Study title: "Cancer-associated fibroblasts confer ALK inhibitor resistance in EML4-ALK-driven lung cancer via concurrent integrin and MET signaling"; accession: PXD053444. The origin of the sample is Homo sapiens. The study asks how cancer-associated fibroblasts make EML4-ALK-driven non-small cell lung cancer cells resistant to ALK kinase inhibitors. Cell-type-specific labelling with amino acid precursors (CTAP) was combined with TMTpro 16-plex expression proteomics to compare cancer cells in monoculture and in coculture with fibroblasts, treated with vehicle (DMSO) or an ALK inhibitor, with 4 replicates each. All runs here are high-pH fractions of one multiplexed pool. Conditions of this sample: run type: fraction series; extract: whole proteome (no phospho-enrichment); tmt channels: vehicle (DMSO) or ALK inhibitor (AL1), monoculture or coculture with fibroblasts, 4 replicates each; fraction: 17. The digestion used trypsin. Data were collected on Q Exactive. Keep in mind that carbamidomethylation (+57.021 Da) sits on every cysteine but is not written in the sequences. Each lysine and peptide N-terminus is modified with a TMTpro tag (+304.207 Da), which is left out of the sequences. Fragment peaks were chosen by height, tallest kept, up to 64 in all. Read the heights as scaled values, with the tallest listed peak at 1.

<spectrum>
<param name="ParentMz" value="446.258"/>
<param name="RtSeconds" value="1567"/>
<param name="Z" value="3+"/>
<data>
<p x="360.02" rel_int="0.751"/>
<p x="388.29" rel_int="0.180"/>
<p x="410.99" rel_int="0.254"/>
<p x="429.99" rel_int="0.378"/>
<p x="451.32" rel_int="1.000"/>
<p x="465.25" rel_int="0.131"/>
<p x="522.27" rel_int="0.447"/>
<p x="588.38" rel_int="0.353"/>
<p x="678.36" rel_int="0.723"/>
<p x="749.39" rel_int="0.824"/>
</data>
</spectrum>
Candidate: CGVGAHK (confidence 99%)
Monoisotopic mass: 1335.7578 Da | Backbone bonds with an ion: 5 of 6 | Taxon: Homo sapiens | Measured neutral mass: 1335.752 Da | Stretches of unproven order: V3-G4
Fragment ions:
  451.32 y(1)
  465.25 b(1)
  522.27 b(2)
  588.38 y(2)
  678.36 b(4)
  749.39 b(5)